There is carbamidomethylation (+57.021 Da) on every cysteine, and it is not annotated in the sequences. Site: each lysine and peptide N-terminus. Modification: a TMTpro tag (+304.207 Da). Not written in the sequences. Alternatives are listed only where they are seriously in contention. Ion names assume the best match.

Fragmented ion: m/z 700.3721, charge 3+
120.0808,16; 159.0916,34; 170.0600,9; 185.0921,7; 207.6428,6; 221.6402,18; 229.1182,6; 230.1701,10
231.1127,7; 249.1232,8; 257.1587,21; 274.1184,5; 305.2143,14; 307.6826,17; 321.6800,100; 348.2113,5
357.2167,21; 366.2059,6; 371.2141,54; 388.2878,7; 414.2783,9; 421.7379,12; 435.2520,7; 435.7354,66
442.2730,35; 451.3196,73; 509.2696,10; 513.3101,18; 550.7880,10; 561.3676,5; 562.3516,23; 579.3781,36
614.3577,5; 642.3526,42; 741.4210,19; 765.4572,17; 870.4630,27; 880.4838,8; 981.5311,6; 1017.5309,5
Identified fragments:
y_1: 451.3196
y_2: 579.3781
y_3: 765.4572
y_4: 880.4838
y_5: 981.5311
b_1: 442.2730
b_1++: 221.6402
b_2: 513.3101
b_2++: 257.1587
b_3: 642.3526
b_3++: 321.6800
b_4: 741.4210
b_4++: 371.2141
b_5: 870.4630
b_5++: 435.7354
b_6: 1017.5309
b_6++: 509.2696
y_2-H2O: 561.3676
y_2-NH3: 562.3516
b_7-H2O++: 550.7880
a_1: 414.2783
a_3: 614.3577
internal-EV: 229.1182
internal-FT-H2O: 231.1127
internal-FT: 249.1232
imm. F: 120.0808
imm. W: 159.0916
cleaved tag: 305.2143
Candidate: HAEVEFTTDWQK
Match confidence: 99%
Modifications: only the fixed ones
Cleavages seen: 11 of 11
Measured neutral mass: 2098.094 Da
Residues the ladder does not order: none

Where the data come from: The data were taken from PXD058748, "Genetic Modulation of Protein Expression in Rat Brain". Organism(s): Rattus norvegicus. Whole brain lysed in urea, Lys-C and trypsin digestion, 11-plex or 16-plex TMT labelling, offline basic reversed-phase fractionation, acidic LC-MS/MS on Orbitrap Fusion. Experimental condition: material: whole brain. Enzymatic digestion was performed using trypsin. Fragmentation was carried out by HCD, with Orbitrap Fusion as the instrument.